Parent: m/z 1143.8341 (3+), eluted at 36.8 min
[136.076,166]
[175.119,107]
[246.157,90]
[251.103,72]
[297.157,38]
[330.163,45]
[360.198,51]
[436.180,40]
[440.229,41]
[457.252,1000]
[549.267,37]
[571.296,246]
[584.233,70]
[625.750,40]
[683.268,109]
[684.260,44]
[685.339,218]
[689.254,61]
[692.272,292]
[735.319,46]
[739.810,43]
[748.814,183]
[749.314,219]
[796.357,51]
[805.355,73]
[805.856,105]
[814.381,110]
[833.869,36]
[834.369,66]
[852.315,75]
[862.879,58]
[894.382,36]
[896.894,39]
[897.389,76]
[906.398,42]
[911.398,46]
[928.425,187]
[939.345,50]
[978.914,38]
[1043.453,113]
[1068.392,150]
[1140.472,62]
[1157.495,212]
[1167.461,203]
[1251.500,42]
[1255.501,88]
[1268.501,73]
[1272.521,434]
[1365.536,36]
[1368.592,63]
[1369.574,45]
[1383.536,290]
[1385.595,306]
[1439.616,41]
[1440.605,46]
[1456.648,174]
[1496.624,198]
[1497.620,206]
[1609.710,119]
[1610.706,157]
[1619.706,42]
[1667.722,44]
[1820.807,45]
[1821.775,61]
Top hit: DYTGDHYSEVTDLLGGSYALDNDNENNPNAR, near certain, 99%
Calculated monoisotopic mass: 3428.4665 Da | Error: +4.1 ppm | Backbone bonds with an ion: 24 of 30 | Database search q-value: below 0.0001 | Protein match: TonB-dependent receptor plug (Celly_1082, F0REV6) | Neutral mass: 3428.480 Da | Stretches of unproven order: D1-H6, G16-S17
Peak annotations: [(457.252, "y4"), (1272.521, "y11"), (1385.595, "y12"), (692.272, "b12^2"), (1383.536, "b12"), (571.296, "y5"), (749.314, "b13^2+i"), (685.339, "y6"), (1157.495, "y10"), (1497.620, "b13+i"), (1167.461, "b10"), (1496.624, "b13"), (928.425, "y8"), (748.814, "b13^2"), (1456.648, "y13"), (136.076, "immonium Y"), (1610.706, "b14+i"), (1068.392, "b9"), (1609.710, "b14"), (1043.453, "y9"), (814.381, "y7"), (683.268, "b12-H2O^2"), (175.119, "y1"), (805.856, "b14^2+i"), (246.157, "y2"), (1255.501, "y11-NH3"), (897.389, "b17-H2O^2+i"), (852.315, "b7"), (805.355, "b14^2"), (1268.501, "b11"), (251.103, "a2"), (584.233, "b10^2"), (834.369, "b15^2+i"), (1368.592, "y12-NH3"), (1140.472, "y10-NH3"), (689.254, "b6"), (360.198, "y3"), (939.345, "b8"), (911.398, "y8-NH3"), (330.163, "EVT internal"), (739.810, "b13-H2O^2"), (1619.706, "y14"), (440.229, "y4-NH3"), (1439.616, "y13-NH3"), (625.750, "b11-H2O^2"), (896.894, "b17-H2O^2"), (833.869, "b15^2"), (1365.536, "b12-H2O")]

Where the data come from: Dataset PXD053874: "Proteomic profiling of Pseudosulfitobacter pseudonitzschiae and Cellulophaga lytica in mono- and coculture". Species listed for the study: Cellulophaga lytica and Pseudosulfitobacter pseudonitzschiae. Conditions of this sample: material: cells from agar colonies; medium: RMAR agar (1.2% agar). The enzyme used for digestion was trypsin. Note that the data were acquired on Orbitrap Exploris 480 with HCD fragmentation.